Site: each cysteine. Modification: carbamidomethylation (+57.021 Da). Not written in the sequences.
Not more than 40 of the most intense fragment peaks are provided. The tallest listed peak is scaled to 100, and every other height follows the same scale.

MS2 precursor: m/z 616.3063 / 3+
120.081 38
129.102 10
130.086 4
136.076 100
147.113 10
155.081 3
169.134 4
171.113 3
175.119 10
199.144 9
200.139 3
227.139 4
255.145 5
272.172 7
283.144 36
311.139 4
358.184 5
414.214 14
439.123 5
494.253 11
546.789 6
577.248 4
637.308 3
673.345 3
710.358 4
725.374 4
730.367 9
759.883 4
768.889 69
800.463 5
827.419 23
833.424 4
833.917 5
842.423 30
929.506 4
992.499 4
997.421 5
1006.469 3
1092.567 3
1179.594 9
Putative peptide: YFSNRPGPTPGCQLPR (confident)
PTMs: only the fixed ones; Monoisotopic mass: 1845.8944 Da; Error: +1.4 ppm; Share of listed intensity explained: 79%; Cleavages seen: 9 of 15; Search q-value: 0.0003; Species: Homo sapiens
Annotation: 136.076 = imm(Y); 768.889 = y14++; 120.081 = imm(F); 283.144 = a2; 842.423 = y15++; 827.419 = y7; 414.214 = y7++; 175.119 = y1; 730.367 = y6; 1179.594 = y11; 272.172 = y2; 833.917 = y15-NH3++; 255.145 = y2-NH3; 358.184 = int(SNR); 725.374 = y13++; 833.424 = y15-H2O++; 759.883 = y14-H2O++; 311.139 = b2; 673.345 = y5; 155.081 = int(PG)

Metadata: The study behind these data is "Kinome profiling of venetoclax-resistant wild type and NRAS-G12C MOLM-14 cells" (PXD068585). The sample is from Homo sapiens. The proteins had been digested by trypsin. Spectra were acquired by HCD fragmentation; the instrument was Q Exactive HF.